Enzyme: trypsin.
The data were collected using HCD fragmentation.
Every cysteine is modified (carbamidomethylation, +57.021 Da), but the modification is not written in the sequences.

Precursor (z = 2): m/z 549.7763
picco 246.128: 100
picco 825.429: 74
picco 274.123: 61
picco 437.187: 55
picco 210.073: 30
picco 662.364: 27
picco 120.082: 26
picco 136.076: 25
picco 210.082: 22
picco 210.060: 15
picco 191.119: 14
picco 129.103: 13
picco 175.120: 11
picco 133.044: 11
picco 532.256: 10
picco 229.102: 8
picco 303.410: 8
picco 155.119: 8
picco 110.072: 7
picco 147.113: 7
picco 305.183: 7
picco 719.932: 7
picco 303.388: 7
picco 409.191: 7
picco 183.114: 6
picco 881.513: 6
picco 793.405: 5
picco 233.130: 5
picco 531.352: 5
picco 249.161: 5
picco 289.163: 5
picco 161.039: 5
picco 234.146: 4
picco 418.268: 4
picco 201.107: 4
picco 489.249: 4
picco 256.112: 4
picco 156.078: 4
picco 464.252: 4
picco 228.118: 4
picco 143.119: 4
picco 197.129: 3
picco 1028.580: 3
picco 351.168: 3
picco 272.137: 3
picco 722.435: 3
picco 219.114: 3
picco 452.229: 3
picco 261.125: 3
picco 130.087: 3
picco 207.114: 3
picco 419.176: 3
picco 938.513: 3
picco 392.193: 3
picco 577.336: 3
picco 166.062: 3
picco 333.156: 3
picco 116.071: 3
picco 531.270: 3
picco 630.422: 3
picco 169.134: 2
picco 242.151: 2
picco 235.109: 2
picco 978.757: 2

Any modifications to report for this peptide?
Negative.

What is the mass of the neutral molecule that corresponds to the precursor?
Neutral mass: 1097.538 Da; formula: (m/z − 1.00728) × 2.

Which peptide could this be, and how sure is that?
CLYIPYGGR
Match confidence: near certain, 99%
Other candidates: nothing close

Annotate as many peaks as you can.
175.12	y1
289.16	y3
452.23	y4
662.36	y6
825.43	y7
938.51	y8
274.12	b2
437.19	b3
272.14	y3-NH3
256.11	b2-H2O
419.18	b3-H2O
532.26	b4-H2O
133.04	a1
246.13	a2
409.19	a3
233.13	PY-CO internal
261.13	PY internal
136.08	immonium Y

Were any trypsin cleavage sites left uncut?
No.

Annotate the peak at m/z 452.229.
m/z 452.229 is labelled y4, which refers to the last 4 residues (YGGR), charge 1+.